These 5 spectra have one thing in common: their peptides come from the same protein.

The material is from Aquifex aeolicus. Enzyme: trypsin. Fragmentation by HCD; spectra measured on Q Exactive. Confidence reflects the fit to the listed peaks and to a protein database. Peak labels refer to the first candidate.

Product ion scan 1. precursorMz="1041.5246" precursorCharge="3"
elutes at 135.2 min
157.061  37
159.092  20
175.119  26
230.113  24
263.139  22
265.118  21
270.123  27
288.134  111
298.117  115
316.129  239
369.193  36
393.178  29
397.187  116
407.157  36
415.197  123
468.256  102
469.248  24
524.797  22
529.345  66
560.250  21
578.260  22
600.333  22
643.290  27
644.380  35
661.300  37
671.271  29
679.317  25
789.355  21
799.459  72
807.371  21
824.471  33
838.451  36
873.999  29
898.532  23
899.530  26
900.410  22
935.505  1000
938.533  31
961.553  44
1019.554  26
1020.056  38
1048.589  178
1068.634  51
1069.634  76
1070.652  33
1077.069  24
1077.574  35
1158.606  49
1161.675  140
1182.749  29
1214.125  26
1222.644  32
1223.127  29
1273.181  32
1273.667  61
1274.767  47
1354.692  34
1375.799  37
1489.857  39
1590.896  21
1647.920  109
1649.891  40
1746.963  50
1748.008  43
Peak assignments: 935.505 (y9), 316.129 (b2), 1048.589 (y10), 1161.675 (y11), 415.197 (b3), 397.187 (b3-H2O), 298.117 (b2-H2O), 288.134 (a2), 1647.920 (y16), 468.256 (y9²⁺), 529.345 (y5), 1746.963 (y17), 1158.606 (y21²⁺), 1274.767 (y12), 1489.857 (y14), 1020.056 (y19²⁺ iso1), 661.300 (b5-H2O), 1375.799 (y13), 407.157 (QYD internal), 838.451 (y8), 1077.574 (y20²⁺ iso1), 644.380 (y6), 1354.692 (y24²⁺), 824.471 (y16²⁺), 1222.644 (y22²⁺), 393.178 (YTQ internal), 873.999 (y17²⁺), 1019.554 (y19²⁺), 175.119 (y1), 1214.125 (y22-NH3²⁺), 679.317 (b5), 230.113 (TQ internal), 1077.069 (y20²⁺), 578.260 (b4), 263.139 (VY internal), 524.797 (y10²⁺), 789.355 (b6-H2O), 807.371 (b6), 265.118 (YT internal), 560.250 (b4-H2O), 1590.896 (y15), 159.092 (imm W)
Peptide matches: {"EWVYTQYDYQVGTNTLLIPGHDAAVLR": "99%"}

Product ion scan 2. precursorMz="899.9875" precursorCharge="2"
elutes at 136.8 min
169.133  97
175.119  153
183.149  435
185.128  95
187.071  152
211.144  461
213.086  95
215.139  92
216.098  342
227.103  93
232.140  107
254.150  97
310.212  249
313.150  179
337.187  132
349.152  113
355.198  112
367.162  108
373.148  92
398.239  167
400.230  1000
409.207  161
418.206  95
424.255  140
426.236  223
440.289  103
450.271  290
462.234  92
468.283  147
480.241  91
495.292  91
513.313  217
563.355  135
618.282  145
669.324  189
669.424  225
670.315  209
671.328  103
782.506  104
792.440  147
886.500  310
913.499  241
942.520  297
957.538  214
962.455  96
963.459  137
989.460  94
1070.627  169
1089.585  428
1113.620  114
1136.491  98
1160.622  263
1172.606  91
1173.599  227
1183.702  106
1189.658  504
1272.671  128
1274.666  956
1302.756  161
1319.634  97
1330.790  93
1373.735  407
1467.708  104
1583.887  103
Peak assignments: 400.230 (y4), 1274.666 (y12), 1089.585 (y10), 1373.735 (y13), 216.098 (b2), 942.520 (y9), 1160.622 (y11), 310.212 (PLV internal), 426.236 (b4), 513.313 (y5), 313.150 (b3), 398.239 (a4), 409.207 (b4-NH3), 175.119 (y1), 792.440 (y15²⁺), 424.255 (NPLV internal), 232.140 (y2), 495.292 (PLVNA internal)
Peptide matches: {"TNPLVNAFC[Carbamidomethyl]LGVIPAGR": "99%"}

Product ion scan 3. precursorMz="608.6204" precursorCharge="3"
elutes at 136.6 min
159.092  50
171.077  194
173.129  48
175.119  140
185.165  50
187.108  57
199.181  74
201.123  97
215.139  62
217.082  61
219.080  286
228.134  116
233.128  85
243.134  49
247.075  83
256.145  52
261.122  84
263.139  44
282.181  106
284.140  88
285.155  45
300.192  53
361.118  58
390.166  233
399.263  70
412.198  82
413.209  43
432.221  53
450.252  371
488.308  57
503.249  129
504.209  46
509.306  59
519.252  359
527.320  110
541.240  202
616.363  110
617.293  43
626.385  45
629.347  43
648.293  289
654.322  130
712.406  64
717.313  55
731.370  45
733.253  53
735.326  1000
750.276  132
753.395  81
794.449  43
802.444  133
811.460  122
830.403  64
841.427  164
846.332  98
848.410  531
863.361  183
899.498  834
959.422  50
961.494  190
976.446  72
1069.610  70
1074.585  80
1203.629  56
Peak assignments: 735.326 (y6), 848.410 (y7), 519.252 (y4), 648.293 (y5), 219.080 (a2), 390.166 (PYE internal), 961.494 (y8), 863.361 (b7), 175.119 (y1), 750.276 (b6), 503.249 (PYEI internal), 846.332 (b7-NH3), 201.123 (LS internal), 233.128 (PY-CO internal), 261.122 (PY internal), 247.075 (b2), 1074.585 (y9), 976.446 (b8), 830.403 (y7-H2O), 215.139 (EI-CO internal), 217.082 (SE internal), 361.118 (b3), 1203.629 (y10), 717.313 (y6-H2O), 733.253 (b6-NH3), 432.221 (y3), 959.422 (b8-NH3), 243.134 (EI internal), 173.129 (LS-CO internal), 504.209 (NPYE internal)
Peptide matches: {"DMNPYEILLSESQER": "99%"}

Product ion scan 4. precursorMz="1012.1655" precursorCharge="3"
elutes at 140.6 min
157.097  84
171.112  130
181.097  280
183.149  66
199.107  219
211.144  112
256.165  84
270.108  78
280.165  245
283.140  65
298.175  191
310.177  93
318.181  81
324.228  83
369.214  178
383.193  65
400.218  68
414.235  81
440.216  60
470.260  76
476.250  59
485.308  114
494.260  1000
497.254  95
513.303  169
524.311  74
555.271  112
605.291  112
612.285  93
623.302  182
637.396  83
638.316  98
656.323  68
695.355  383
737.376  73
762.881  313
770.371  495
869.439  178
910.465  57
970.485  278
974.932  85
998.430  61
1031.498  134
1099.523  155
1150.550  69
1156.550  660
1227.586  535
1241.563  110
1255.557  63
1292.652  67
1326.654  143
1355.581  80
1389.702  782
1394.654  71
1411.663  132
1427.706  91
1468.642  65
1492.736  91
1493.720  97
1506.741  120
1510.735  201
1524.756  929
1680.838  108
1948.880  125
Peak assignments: 494.260 (y4), 1524.756 (y14), 1156.550 (y10), 1227.586 (y11), 770.371 (y6), 762.881 (y14²⁺), 970.485 (y8), 280.165 (VPT-H2O internal), 199.107 (y3²⁺), 1510.735 (b15), 298.175 (VPT internal), 623.302 (y5), 369.214 (PTVA internal), 869.439 (y7), 513.303 (b6), 1099.523 (y9), 1326.654 (y12), 1411.663 (b14), 171.112 (GI internal), 1506.741 (y14-H2O), 485.308 (a6), 605.291 (y5-H2O), 1241.563 (b12), 1680.838 (y16), 1493.720 (b15-NH3), 310.177 (y2), 1427.706 (y13), 256.165 (b3), 157.097 (b2), 400.218 (b5), 476.250 (y4-H2O), 910.465 (b9)
Peptide matches: {"GVVSGISFYGNC[Carbamidomethyl]IGVPTVAGETVFEPSYK": "99%"}

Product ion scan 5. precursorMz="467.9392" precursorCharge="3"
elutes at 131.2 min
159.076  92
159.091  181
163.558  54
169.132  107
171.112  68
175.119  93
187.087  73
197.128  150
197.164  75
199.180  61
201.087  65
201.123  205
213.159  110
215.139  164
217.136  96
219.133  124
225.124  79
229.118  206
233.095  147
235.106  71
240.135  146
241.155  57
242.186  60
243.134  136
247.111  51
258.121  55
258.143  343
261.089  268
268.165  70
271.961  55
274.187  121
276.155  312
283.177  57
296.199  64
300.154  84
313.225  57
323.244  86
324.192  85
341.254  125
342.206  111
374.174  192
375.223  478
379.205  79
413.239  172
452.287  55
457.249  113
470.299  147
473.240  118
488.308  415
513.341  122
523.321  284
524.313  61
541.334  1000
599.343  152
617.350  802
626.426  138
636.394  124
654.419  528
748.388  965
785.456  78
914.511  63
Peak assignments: 541.334 (b5), 748.388 (y6), 617.350 (y5), 654.419 (b6), 375.223 (y3), 488.308 (y4), 258.143 (y2-H2O), 276.155 (y2), 523.321 (b5-H2O), 261.089 (ME internal), 229.118 (VE internal), 201.123 (VE-CO internal), 374.174 (IME internal), 413.239 (LVEA internal), 215.139 (EI-CO internal), 599.343 (y5-H2O), 233.095 (ME-CO internal), 470.299 (b4), 626.426 (a6), 243.134 (EI internal), 341.254 (b3), 513.341 (a5), 473.240 (MEIV internal), 213.159 (LV internal), 323.244 (b3-H2O), 300.154 (VEA internal), 225.124 (EI-H2O internal), 785.456 (b7), 201.087 (EA internal), 524.313 (b5-NH3), 242.186 (b2), 452.287 (b4-H2O)
Peptide matches: {"KLVEAIMEIVEK": "99%"}

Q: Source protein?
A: Phosphoribosylformylglycinamidine synthase subunit PurL (purL, O67691).

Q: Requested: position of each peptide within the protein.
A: GVVSGISFYGNCIGVPTVAGETVFEPSYK (140-168), TNPLVNAFCLGVIPAGR (169-185), KLVEAIMEIVEK (241-252), DMNPYEILLSESQER (294-308), EWVYTQYDYQVGTNTLLIPGHDAAVLR (411-437).

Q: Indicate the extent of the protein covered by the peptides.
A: 100 of the 745 residues, or 13%.